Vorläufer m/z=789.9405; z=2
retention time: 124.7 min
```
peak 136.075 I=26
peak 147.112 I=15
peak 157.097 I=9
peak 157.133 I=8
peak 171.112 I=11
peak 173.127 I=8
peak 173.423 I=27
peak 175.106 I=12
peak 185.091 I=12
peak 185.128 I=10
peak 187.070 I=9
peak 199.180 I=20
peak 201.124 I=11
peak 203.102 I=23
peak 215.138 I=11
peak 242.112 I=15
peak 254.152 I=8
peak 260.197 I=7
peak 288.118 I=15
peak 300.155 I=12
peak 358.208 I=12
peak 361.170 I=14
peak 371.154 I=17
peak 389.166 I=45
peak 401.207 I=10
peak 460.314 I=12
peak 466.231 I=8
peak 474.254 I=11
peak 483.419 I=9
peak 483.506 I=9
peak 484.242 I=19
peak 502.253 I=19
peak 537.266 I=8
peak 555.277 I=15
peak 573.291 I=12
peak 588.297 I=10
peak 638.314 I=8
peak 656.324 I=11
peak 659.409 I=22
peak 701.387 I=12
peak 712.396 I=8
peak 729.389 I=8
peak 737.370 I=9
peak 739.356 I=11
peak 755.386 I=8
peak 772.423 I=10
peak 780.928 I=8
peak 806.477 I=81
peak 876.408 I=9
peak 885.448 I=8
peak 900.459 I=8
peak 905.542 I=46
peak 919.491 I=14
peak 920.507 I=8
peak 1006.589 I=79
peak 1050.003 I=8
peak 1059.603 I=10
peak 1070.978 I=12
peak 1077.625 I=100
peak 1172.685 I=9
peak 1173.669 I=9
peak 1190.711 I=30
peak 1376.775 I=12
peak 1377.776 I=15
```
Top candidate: TTGEIATVFAQTVLK
Assignment confidence: firm, 99%
Modified residues: none
Elemental formula: C71H119N17O23
Precursor error: -0.0 ppm
Intensity explained: 71%
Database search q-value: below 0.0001
Source protein: Uncharacterized protein (ABID13_002891, A0A3E2VS04)
Location: 98-112
Precursor neutral mass: 1577.866 Da
Ions assigned: 147.112 is y1, 260.197 is y2, 460.314 is y4, 659.409 is y6, 806.477 is y7, 905.542 is y8, 1006.589 is y9, 1077.625 is y10, 1190.711 is y11, 1376.775 is y13, 203.102 is b2, 389.166 is b4, 502.253 is b5, 573.291 is b6, 1059.603 is y10-H2O, 1172.685 is y11-H2O, 1173.669 is y11-NH3, 185.091 is b2-H2O, 242.112 is b3-H2O, 371.154 is b4-H2O, 484.242 is b5-H2O, 555.277 is b6-H2O, 656.324 is b7-H2O, 755.386 is b8-H2O, 175.106 is a2, 361.170 is a4, 474.254 is a5, 780.928 is precursor-H2O++, 157.133 is internal IA-CO, 173.127 is internal TV-CO, 185.128 is internal IA, 187.070 is internal GE, 201.124 is internal TV, 288.118 is internal TGE, 300.155 is internal GEI, 1377.776 is y13 M+1

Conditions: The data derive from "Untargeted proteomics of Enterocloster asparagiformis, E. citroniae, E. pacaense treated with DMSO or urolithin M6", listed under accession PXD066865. Recorded for this sample: material: cell lysate; treatment: vehicle (DMSO); time: 4 h. Cleaved with trypsin. Data acquired on Orbitrap Fusion.